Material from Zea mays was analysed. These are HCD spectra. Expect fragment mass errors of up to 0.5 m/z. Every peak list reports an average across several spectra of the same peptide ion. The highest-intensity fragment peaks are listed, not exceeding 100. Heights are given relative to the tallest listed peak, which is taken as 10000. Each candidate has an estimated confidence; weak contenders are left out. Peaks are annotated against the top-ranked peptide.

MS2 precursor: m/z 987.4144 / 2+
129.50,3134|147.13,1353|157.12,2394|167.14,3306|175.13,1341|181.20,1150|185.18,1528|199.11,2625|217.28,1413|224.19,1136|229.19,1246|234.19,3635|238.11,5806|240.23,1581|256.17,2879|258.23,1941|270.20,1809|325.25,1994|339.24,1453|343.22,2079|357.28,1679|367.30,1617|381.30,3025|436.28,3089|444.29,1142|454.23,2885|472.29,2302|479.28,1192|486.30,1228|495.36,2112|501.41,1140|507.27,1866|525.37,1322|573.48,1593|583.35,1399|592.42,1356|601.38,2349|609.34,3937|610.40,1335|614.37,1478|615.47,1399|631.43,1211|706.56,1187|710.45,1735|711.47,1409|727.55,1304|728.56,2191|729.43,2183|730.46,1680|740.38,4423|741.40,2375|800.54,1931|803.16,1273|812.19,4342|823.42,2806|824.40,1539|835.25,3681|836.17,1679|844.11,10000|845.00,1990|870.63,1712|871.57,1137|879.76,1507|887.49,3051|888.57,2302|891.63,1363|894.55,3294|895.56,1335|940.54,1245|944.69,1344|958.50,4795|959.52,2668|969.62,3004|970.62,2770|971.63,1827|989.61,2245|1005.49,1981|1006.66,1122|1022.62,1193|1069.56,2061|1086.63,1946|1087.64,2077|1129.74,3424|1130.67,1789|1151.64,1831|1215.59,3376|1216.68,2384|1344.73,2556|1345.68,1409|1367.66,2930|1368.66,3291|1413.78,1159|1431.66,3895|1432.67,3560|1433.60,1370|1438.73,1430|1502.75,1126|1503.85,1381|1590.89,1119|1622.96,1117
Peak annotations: y1+ +K at 147.13, y2+ +S at 234.19, y3+ +F at 381.30, y4+ +N at 495.36, y5+ +N at 609.34, y6+ +M at 740.38, y7+ +M(+15.99) at 887.49, y8+ +A at 958.50, y9+ +Q at 1086.63, y10+ +E at 1215.59, y11+ +E at 1344.73, y12+ +S at 1431.66, y13+ +A at 1502.75, y15++ +PS at 844.11, b5+ at 472.29, b11+ at 1087.64, b2-H2O+ at 199.11, b3-H2O+ at 270.20, b4-H2O+ at 367.30, b5-H2O+ at 454.23, b6-H2O+ at 525.37, a4+ at 357.28, a5+ at 444.29, b2+ or y2-NH3+ at 217.28, b11-H2O+ or y9-NH3+ at 1069.56, y5+ iso1 at 610.40, y8+ iso1 at 959.52, y10+ iso1 at 1216.68, y11+ iso1 at 1345.68, y12+ iso1 at 1432.67
Top candidate: ESAPSASEEQAM(+15.99)MNNFSK
Est. probability: 0.95
Elemental formula: C79H124N22O33S2 | Explained intensity: 38% | Cleavages seen: 14 of 17 | Residues whose order the peaks leave open: E1-A3, P4-S5